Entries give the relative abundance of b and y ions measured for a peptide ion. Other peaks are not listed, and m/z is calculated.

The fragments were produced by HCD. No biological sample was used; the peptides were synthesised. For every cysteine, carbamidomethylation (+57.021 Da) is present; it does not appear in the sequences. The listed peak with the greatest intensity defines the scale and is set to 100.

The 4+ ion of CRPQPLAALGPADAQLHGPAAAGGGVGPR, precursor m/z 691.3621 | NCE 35
175.119 13 y1
271.629 13 b4(2+)
272.172 3 y2
317.139 8 b2
320.155 52 b5(2+)
329.193 7 y3
376.697 45 b6(2+)
412.216 76 b7(2+)
447.734 58 b8(2+)
483.759 3 y12(2+)
504.276 7 b9(2+)
532.787 7 b10(2+)
542.250 62 b4
552.289 24 y13(2+)
566.961 28 y19(3+)
599.326 23 y7
608.831 6 y14(2+)
670.363 28 y8
672.860 5 y15(2+)
674.346 4 b13(2+)
708.379 33 y16(2+)
741.400 15 y9
752.387 21 b6
765.892 27 y17(2+)
801.411 25 y18(2+)
812.437 8 y10
823.424 38 b7
849.937 89 y19(2+)
878.448 93 y20(2+)
894.461 95 b8
909.490 51 y11
934.990 16 y21(2+)
966.512 100 y12
970.508 16 y22(2+)
1006.027 11 y23(2+)
1007.545 18 b9
1064.567 24 b10
1103.570 51 y13
1216.655 12 y14
1344.713 6 y15

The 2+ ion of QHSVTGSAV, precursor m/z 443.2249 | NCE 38
118.086 100 y1
189.123 42 y2
266.125 23 b2
353.157 13 b3
434.225 18 y5
610.294 10 b6

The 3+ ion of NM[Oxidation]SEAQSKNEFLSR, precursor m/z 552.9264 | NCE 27
175.119 1 y1
188.121 1 y3(2+)
261.655 1 y4(2+)
262.086 22 b2
262.151 4 y2
326.177 1 y5(2+)
349.118 1 b3
375.235 9 y3
383.198 1 y6(2+)
446.695 1 b8(2+)
447.246 3 y7(2+)
478.160 1 b4
490.762 10 y8(2+)
503.717 1 b9(2+)
522.303 13 y4
549.197 1 b5
554.791 8 y9(2+)
568.238 1 b10(2+)
590.309 23 y10(2+)
651.346 5 y5
654.831 22 y11(2+)
677.256 1 b6
698.347 100 y12(2+)
764.288 1 b7
765.389 12 y6
771.865 7 y13(2+)
893.484 1 y7
980.516 3 y8
1108.575 1 y9
1179.612 1 y10

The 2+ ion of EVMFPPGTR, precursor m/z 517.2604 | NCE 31
175.119 3 y1
215.624 1 y4(2+)
229.118 27 b2
264.150 30 y5(2+)
276.167 1 y2
333.188 1 y3
337.685 2 y6(2+)
360.159 9 b3
430.241 14 y4
507.227 1 b4
527.294 100 y5
674.362 28 y6
805.403 34 y7
904.471 1 y8

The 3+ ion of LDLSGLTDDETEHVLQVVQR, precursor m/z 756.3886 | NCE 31
175.119 13 y1
229.118 49 b2
303.178 11 y2
342.202 11 b3
402.246 18 y3
429.234 4 b4
486.256 11 b5
489.796 10 y8(2+)
501.314 13 y4
599.340 2 b6
604.841 5 y10(2+)
629.373 28 y5
669.362 11 y11(2+)
726.876 24 y12(2+)
742.457 58 y6
784.389 26 y13(2+)
834.913 81 y14(2+)
841.525 31 y7
891.455 25 y15(2+)
919.966 80 y16(2+)
963.482 100 y17(2+)
978.584 37 y8
1020.024 28 y18(2+)
1077.537 13 y19(2+)
1107.627 13 y9
1208.675 18 y10
1337.717 7 y11
1452.744 5 y12
1567.771 6 y13
1668.819 4 y14

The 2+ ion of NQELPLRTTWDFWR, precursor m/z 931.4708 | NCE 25
175.119 15 y1
243.109 7 b2
372.151 15 b3
485.235 6 b4
508.267 100 y3
689.357 4 y10(2+)
745.899 47 y11(2+)
751.375 3 b12(2+)
810.420 3 y12(2+)
1011.468 5 y7
1239.648 4 b10
1354.675 81 b11
1501.743 3 b12
1687.823 9 b13

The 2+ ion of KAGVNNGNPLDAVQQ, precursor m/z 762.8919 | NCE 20
147.076 27 y1
200.139 2 b2
257.161 1 b3
275.135 90 y2
356.229 6 b4
374.203 15 y3
426.720 1 b9(2+)
445.241 10 y4
470.272 3 b5
483.262 1 b10(2+)
540.775 17 b11(2+)
560.267 8 y5
576.294 51 b12(2+)
584.315 4 b6
625.828 37 b13(2+)
641.337 4 b7
689.857 36 b14(2+)
755.379 40 b8
770.404 31 y7
884.447 2 y8
941.469 1 y9
965.516 17 b10
1080.543 18 b11
1151.580 26 b12
1169.555 6 y11
1250.649 100 b13
1325.644 2 y13
1378.707 19 b14